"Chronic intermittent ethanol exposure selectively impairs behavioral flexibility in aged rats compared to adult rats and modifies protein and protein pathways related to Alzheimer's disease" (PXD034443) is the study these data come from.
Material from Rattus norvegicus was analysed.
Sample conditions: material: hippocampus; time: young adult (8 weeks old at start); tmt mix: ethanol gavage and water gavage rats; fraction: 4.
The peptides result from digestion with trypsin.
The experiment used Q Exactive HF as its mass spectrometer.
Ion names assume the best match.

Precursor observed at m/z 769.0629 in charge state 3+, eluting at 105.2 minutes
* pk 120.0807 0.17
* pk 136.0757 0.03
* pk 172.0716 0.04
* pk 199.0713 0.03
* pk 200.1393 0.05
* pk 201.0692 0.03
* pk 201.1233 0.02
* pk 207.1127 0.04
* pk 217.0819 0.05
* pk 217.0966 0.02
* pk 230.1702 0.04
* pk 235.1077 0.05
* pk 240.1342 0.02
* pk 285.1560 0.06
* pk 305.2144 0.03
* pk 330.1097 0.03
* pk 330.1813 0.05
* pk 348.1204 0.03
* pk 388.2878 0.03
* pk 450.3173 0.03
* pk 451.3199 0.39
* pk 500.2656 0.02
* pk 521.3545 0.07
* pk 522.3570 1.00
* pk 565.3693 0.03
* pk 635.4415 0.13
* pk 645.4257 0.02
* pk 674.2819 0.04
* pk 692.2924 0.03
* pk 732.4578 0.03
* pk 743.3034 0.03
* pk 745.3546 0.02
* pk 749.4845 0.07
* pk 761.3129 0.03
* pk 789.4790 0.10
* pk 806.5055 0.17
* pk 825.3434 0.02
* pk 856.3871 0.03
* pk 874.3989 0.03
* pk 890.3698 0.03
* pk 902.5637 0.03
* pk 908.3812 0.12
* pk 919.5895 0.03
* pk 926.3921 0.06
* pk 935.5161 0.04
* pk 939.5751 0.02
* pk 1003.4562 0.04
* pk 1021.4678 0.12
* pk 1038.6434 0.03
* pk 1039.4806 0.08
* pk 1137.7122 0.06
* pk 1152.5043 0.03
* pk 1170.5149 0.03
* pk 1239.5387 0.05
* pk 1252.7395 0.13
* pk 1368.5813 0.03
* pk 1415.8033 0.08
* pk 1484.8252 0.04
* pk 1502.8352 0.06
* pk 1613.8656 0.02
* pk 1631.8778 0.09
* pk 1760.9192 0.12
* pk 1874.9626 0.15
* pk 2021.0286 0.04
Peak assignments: [(451.3199, "y1"), (522.3570, "y2"), (635.4415, "y3"), (749.4845, "y4"), (806.5055, "y5"), (919.5895, "y6"), (235.1077, "b2"), (825.3434, "b7"), (926.3921, "b8"), (1039.4806, "b9"), (1170.5149, "b10"), (732.4578, "y4-NH3"), (789.4790, "y5-NH3"), (902.5637, "y6-NH3"), (217.0966, "b2-H2O"), (330.1813, "b3-H2O"), (908.3812, "b8-H2O"), (1021.4678, "b9-H2O"), (1152.5043, "b10-H2O"), (1239.5387, "b11-H2O"), (1368.5813, "b12-H2O"), (207.1127, "a2"), (172.0716, "int GN"), (199.0713, "int SE-H2O"), (201.1233, "int SL"), (217.0819, "int SE"), (285.1560, "int LGN"), (330.1097, "int MSE-H2O"), (348.1204, "int MSE"), (120.0807, "imm(F)"), (305.2144, "tag ion")]
Sequence: FSLSC(cam)TETLMSELGNIAK(tmtpro)
Reliability: very strong
Modified residues: carbamidomethylation on C5 and a TMTpro tag on K18 | Molecular formula: C93[13C]7H166N22[15N]2O33S2 | Explained intensity: 67% | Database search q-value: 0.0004 | Protein's organism: Rattus norvegicus | Neutral mass: 2304.167 Da